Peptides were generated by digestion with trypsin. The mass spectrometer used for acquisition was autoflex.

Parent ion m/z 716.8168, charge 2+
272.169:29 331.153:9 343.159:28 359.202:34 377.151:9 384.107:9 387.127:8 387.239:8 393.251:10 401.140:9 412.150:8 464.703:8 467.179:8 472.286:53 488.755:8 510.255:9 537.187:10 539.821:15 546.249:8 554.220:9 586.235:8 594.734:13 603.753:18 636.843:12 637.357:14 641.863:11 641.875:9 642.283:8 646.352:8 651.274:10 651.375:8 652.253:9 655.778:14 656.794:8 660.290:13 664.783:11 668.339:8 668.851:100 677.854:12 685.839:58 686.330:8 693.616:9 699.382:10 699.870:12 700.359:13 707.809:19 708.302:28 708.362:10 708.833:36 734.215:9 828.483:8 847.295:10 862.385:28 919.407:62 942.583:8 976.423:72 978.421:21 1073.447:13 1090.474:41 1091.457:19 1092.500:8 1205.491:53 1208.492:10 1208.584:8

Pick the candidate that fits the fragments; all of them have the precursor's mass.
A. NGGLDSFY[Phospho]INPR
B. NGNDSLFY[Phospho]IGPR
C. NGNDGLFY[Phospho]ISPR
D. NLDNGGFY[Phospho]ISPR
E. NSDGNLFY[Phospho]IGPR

D = NLDNGGFY[Phospho]ISPR.

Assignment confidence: very strong
Fragment ions:
  272.169 y2
  343.159 b3
  359.202 y3
  472.286 y4
  554.220 b6-NH3
  594.734 y10-NH3^2
  651.274 y11-NH3^2
  707.809 p-H2O^2
  708.302 p-NH3^2
  862.385 y6
  919.407 y7
  976.423 y8
  1073.447 y9-NH3
  1090.474 y9
  1205.491 y10